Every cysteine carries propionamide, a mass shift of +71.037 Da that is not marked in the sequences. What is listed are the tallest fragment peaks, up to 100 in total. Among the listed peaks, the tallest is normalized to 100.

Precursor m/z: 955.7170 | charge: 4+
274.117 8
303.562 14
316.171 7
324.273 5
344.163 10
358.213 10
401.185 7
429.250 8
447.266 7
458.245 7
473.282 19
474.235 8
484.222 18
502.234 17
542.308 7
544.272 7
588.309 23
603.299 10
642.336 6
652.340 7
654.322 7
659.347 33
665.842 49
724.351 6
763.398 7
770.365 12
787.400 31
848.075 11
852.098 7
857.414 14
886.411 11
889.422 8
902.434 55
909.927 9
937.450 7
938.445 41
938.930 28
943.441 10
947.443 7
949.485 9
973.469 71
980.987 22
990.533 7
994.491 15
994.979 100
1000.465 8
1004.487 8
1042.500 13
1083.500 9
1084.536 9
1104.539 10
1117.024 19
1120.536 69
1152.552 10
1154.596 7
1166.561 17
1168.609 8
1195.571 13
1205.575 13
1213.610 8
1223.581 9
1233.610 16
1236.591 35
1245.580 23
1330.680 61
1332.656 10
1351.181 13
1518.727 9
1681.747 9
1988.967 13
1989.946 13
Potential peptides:
- AFITHGGSN[+0.9840]GVYEAIYHGIPM[+15.9949]VGTPLFADQADNIAR (prob. 85%)
Mods: deamidation on N9 and oxidation on M21
Chemical formula: C171H255N45O53S
Calculated monoisotopic mass: 3818.8363 Da
Precursor error: +0.7 ppm
Matched intensity: 66%
Labelled peaks: 344.16: int PM[+15.9949]V, 358.21: int PLF, 401.19: int PM[+15.9949]VG, 429.25: int PLFA, 473.28: y(4)+, 502.23: int PM[+15.9949]VGT, 588.31: y(5)+, 659.35: y(6)+, 665.84: y(12)++, 770.37: y(7)-NH3+, 787.40: y(7)+, 886.41: b(9)+, 902.43: y(8)+, 909.93: b(17)++, 938.45: b(18)++, 943.44: b(10)+, 973.47: y(9)+, 994.98: b(19)++, 1042.50: b(11)+, 1117.02: b(21)++, 1120.54: y(10)+, 1166.56: b(22)++, 1205.58: b(12)+, 1233.61: y(11)+, 1236.59: b(24)-H2O++, 1245.58: b(24)++, 1330.68: y(12)+, 1518.73: b(15)+, 1988.97: b(19)+

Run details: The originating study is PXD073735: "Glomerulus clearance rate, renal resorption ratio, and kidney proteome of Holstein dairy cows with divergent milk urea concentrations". The specimen is from Bos taurus. Experimental condition: strain: German Holstein; material: kidney cortex and medulla; medium: total mixed ration, 15% crude protein. Proteins were proteolysed with trypsin. Recorded on Q Exactive HF.